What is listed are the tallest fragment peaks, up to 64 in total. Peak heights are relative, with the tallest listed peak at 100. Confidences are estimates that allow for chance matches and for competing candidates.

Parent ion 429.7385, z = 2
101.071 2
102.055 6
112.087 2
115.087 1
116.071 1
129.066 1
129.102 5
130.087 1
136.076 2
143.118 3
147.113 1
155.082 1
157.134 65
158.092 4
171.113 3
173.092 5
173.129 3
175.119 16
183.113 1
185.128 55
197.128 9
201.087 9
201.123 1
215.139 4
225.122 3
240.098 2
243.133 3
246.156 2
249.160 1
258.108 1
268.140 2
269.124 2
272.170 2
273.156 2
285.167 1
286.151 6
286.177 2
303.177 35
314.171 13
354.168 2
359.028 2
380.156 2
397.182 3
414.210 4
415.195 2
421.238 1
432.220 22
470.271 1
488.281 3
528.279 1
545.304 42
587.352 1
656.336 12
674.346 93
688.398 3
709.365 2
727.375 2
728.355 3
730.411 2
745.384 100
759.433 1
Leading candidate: IAEIEQR
Reliability: 99%
Theoretical neutral mass: 857.4607 Da
Precursor mass error: +2.1 ppm
Matched intensity: 89%
Bond coverage: 6 of 6
Residues the ladder does not order: none
Annotation:
175.119 y1+
303.177 y2+
432.220 y3+
545.304 y4+
273.156 y4++
674.346 y5+
745.384 y6+
185.128 b2+
314.171 b3+
158.092 y1-NH3+
285.167 y2-H2O+
286.151 y2-NH3+
414.210 y3-H2O+
415.195 y3-NH3+
528.279 y4-NH3+
656.336 y5-H2O+
727.375 y6-H2O+
728.355 y6-NH3+
157.134 a2+
286.177 a3+
173.092 AE-CO internal
201.087 AE internal
215.139 EI-CO internal
225.122 EI-H2O internal
240.098 EQ-H2O internal
243.133 EI internal
258.108 EQ internal
101.071 Imm-Q
102.055 Imm-E
112.087 Imm-R-NH3

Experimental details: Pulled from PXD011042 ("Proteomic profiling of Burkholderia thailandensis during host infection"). Organisms in this study: Homo sapiens and Burkholderia thailandensis. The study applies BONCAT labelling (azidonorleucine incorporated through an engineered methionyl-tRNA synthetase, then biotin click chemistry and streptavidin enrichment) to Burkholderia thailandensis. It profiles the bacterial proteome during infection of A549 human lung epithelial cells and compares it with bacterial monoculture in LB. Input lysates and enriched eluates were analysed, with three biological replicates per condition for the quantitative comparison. Click reaction with biotin-alkyne and streptavidin enrichment; short SDS-PAGE lane cut into 10 bands, in-gel trypsin digestion; nanoLC C18 coupled to Q Exactive, data-dependent top-15, label-free spectral counting. enzyme=trypsin. Data were collected on Q Exactive.